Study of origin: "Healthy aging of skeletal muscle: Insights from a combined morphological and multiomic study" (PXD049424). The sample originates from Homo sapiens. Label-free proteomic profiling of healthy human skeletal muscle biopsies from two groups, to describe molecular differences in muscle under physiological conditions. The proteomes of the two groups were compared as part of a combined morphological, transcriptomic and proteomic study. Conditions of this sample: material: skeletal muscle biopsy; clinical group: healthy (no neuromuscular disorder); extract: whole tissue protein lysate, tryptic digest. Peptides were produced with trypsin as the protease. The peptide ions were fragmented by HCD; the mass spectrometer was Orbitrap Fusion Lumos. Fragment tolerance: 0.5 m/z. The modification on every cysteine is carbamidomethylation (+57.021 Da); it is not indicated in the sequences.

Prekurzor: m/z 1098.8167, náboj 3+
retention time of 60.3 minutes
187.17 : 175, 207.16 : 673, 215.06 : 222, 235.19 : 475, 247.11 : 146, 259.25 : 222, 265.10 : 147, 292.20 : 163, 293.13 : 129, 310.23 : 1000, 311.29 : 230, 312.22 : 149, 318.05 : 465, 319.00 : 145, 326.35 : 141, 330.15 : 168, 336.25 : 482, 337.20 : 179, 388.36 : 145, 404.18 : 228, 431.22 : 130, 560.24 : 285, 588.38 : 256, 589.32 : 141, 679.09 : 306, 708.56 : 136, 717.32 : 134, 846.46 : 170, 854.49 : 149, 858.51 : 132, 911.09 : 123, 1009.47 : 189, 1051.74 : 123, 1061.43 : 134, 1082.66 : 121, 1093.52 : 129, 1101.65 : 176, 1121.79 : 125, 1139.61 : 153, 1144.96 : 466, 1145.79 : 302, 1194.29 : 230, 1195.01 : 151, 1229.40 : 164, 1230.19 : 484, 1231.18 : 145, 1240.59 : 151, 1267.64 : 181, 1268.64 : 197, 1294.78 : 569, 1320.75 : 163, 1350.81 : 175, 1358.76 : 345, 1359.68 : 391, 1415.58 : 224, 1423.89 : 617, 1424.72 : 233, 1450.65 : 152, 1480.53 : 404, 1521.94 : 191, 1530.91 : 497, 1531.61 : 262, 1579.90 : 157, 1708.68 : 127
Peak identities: y2+ +YK = 310.23, y4+ +YD = 588.38, y5+ +E = 717.32, y6+ +E = 846.46, y7+ +Y = 1009.47, y9+ +EE = 1267.64, y16++ = 1101.65, y17++ +S = 1144.96, y19++ +AV = 1230.19, y20++ +E = 1294.78, y22++ +EE = 1423.89, y23++ +L = 1480.53, y24++ +T = 1530.91, b2+ +AY = 235.19, b3+ +T = 336.25, b10+ = 1093.52, y2-H2O+ = 292.20, y24-H2O++ = 1521.94, b4-H2O+ = 431.22, b5-H2O+ = 560.24, a2+ = 207.16
Call: AYTLEEEAVSVQ(deam)REEEYEEYEEYDYK [0.80]